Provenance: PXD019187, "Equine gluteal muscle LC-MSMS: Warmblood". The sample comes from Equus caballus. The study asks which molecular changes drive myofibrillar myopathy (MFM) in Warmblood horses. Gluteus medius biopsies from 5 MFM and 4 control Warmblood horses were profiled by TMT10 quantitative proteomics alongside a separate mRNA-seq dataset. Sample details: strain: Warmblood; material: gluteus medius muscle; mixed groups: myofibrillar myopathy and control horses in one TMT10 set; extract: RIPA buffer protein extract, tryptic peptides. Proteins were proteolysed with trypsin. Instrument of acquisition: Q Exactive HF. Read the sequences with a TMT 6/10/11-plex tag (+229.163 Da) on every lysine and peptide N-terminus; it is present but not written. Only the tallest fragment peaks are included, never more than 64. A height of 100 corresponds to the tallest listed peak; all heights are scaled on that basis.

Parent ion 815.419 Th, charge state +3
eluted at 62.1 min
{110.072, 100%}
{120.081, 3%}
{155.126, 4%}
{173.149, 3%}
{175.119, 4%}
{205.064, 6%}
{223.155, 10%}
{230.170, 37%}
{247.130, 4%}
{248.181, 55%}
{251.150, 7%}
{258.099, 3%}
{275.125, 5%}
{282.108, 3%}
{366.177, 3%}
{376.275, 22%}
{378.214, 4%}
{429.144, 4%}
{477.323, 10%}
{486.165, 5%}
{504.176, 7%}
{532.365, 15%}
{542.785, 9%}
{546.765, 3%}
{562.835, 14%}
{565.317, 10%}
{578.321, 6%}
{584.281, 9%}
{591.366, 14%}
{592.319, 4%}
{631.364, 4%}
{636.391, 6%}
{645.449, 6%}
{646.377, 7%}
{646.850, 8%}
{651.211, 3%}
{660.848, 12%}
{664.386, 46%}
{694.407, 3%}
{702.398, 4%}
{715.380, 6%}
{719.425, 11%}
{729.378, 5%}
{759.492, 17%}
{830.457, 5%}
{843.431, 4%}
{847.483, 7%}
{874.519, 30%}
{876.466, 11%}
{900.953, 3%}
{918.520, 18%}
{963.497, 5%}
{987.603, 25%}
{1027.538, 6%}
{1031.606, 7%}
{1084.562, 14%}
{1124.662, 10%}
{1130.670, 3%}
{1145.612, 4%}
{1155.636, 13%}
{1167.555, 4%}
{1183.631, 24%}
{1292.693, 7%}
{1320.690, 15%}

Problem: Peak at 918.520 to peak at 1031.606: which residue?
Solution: Peak-to-peak difference 113.086; matches leucine or isoleucine (L/I), residue mass 113.084.

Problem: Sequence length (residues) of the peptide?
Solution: Peptide length = 18 residues.

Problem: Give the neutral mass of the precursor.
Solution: Neutral mass: 2443.235 Da; formula: (m/z − 1.00728) × 3.

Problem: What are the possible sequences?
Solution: {"FTSVPDSM[Oxidation]GM[Oxidation]VLAQQNTK": "99%"}

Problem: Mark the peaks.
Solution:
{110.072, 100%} [n/a]
{120.081, 3%} [immonium F]
{155.126, 4%} [n/a]
{173.149, 3%} [n/a]
{175.119, 4%} [n/a]
{205.064, 6%} [n/a]
{223.155, 10%} [n/a]
{230.170, 37%} [tag ion]
{247.130, 4%} [n/a]
{248.181, 55%} [n/a]
{251.150, 7%} [n/a]
{258.099, 3%} [n/a]
{275.125, 5%} [n/a]
{282.108, 3%} [n/a]
{366.177, 3%} [n/a]
{376.275, 22%} [y1+]
{378.214, 4%} [n/a]
{429.144, 4%} [n/a]
{477.323, 10%} [y2+]
{486.165, 5%} [n/a]
{504.176, 7%} [int. PDSM[Oxidation]G]
{532.365, 15%} [n/a]
{542.785, 9%} [n/a]
{546.765, 3%} [n/a]
{562.835, 14%} [n/a]
{565.317, 10%} [b3+]
{578.321, 6%} [n/a]
{584.281, 9%} [n/a]
{591.366, 14%} [y3+]
{592.319, 4%} [n/a]
{631.364, 4%} [n/a]
{636.391, 6%} [a4+]
{645.449, 6%} [n/a]
{646.377, 7%} [b4-H2O+]
{646.850, 8%} [n/a]
{651.211, 3%} [int. PDSM[Oxidation]GM[Oxidation]]
{660.848, 12%} [n/a]
{664.386, 46%} [b4+]
{694.407, 3%} [n/a]
{702.398, 4%} [y4-NH3+]
{715.380, 6%} [n/a]
{719.425, 11%} [y4+]
{729.378, 5%} [n/a]
{759.492, 17%} [n/a]
{830.457, 5%} [y5-NH3+]
{843.431, 4%} [n/a]
{847.483, 7%} [y5+]
{874.519, 30%} [n/a]
{876.466, 11%} [b6+]
{900.953, 3%} [n/a]
{918.520, 18%} [y6+]
{963.497, 5%} [b7+]
{987.603, 25%} [n/a]
{1027.538, 6%} [n/a]
{1031.606, 7%} [y7+]
{1084.562, 14%} [n/a]
{1124.662, 10%} [n/a]
{1130.670, 3%} [y8+]
{1145.612, 4%} [n/a]
{1155.636, 13%} [n/a]
{1167.555, 4%} [b9+]
{1183.631, 24%} [n/a]
{1292.693, 7%} [n/a]
{1320.690, 15%} [n/a]

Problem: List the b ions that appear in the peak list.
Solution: b3, b4, b6, b7 and b9.

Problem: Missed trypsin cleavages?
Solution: Zero.

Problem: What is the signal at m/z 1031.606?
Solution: What appears at m/z 1031.606 is y7+, namely the last 7 residues (LAQQNTK), charge 1+.

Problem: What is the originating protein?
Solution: Nebulin (NEB, F6U1P4), residues 1477 to 1494.